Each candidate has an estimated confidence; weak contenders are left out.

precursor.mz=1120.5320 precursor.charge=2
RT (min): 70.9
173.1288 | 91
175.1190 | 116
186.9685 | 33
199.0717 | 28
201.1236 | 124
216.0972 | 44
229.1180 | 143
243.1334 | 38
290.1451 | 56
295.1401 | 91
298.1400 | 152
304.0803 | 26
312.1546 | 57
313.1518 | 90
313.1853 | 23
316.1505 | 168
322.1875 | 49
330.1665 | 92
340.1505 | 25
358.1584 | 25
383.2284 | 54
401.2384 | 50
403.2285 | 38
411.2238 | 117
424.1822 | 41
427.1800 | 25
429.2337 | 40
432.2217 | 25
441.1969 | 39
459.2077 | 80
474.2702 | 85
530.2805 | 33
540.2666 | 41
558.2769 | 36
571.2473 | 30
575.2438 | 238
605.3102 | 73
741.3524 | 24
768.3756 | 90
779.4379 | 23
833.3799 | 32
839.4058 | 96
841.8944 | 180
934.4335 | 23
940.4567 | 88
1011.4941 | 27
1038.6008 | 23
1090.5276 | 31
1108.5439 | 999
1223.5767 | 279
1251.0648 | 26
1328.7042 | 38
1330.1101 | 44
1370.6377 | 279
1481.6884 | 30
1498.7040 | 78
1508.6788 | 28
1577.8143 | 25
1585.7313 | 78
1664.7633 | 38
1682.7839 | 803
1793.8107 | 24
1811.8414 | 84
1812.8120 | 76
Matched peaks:
* 175.1190 = y(1)
* 290.1451 = y(2)
* 403.2285 = y(3)
* 474.2702 = y(4)
* 605.3102 = y(5)
* 768.3756 = y(6)
* 839.4058 = y(7)
* 940.4567 = y(8)
* 1011.4941 = y(9)
* 1108.5439 = y(10)
* 1223.5767 = y(11)
* 1370.6377 = y(12)
* 1498.7040 = y(13)
* 1585.7313 = y(14)
* 1682.7839 = y(15)
* 841.8944 = y(15)^2+
* 1811.8414 = y(16)
* 229.1180 = b(2)
* 316.1505 = b(3)
* 429.2337 = b(4)
* 558.2769 = b(5)
* 1090.5276 = y(10)-18
* 1664.7633 = y(15)-18
* 833.3799 = y(15)-17^2+
* 1793.8107 = y(16)-18
* 298.1400 = b(3)-18
* 411.2238 = b(4)-18
* 540.2666 = b(5)-18
* 201.1236 = a(2)
* 401.2384 = a(4)
* 530.2805 = a(5)
* 216.0972 = internal-SQ
* 243.1334 = internal-IE
* 295.1401 = internal-PSQ-18
* 312.1546 = internal-ESI-18
* 313.1518 = internal-PSQ
* 330.1665 = internal-ESI
* 459.2077 = internal-ESIE
* 575.2438 = internal-PSQFD
Interpretation: VESIEPSQFDPATAYMALDR - 99%
Modifications: none; Formula: C98H150N24O34S; Theoretical neutral mass: 2239.0467 Da; Bonds covered: 18 of 19; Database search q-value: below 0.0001; Residues the ladder does not order: V1-E2

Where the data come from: The sample under study is from Maribacter sp. MAR_2009_72. Experimental condition: strain: MAR_2009_72 (DSM 29384); material: cells; medium: HaHa_100V with 0.3 g/L casamino acids; treatment: galactose; dose: 2 g/L; time: harvest at OD600 0.25. Proteins were cut into peptides with trypsin. The fragmentation method was HCD, and the measurements were made on Q Exactive HF.